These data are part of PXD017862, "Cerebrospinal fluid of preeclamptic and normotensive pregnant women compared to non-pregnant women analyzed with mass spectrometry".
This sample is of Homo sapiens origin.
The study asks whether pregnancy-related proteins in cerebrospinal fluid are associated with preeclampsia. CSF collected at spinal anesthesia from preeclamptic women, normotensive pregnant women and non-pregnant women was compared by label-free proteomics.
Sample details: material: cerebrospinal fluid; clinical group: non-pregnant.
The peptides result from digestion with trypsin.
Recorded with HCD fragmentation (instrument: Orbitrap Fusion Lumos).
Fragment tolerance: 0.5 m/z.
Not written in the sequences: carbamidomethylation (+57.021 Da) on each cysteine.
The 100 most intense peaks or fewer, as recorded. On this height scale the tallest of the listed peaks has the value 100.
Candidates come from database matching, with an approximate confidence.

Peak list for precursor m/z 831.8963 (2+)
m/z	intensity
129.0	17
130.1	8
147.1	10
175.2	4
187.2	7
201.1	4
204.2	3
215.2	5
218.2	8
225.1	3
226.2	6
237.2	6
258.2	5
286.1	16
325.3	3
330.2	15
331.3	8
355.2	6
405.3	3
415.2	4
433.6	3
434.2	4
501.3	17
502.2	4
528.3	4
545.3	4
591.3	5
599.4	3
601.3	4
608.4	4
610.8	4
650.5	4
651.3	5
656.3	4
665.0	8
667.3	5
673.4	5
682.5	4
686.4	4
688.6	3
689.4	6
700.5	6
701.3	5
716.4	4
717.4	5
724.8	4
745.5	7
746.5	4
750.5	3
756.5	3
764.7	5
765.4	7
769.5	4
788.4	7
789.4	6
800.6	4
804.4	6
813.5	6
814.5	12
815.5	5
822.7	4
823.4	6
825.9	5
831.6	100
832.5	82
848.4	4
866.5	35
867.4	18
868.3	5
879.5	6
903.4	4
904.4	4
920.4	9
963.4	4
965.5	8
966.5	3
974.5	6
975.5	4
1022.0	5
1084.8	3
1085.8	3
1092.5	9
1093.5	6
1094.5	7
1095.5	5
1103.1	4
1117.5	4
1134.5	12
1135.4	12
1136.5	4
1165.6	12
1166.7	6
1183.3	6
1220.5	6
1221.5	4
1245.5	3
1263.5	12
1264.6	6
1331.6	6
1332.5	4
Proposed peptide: TLDIKEDMSEPQEK - 99%
Precursor error: -2.3 ppm
Share of listed intensity explained: 17%
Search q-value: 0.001
From protein: SPARC-like protein 1 (SPARCL1, Q14515)
Protein's organism: Homo sapiens
Measured neutral mass: 1661.778 Da
What each peak is:
147.1,y1
501.3,y4
717.4,y6
848.4,y7
963.4,y8
1092.5,y9
1220.5,y10
610.8,y10^2
215.2,b2
330.2,b3
700.5,b6
129.0,y1-H2O
258.2,y2-H2O
682.5,b6-H2O
187.2,a2
415.2,a4
502.2,y4 M+1
1093.5,y9 M+1
1221.5,y10 M+1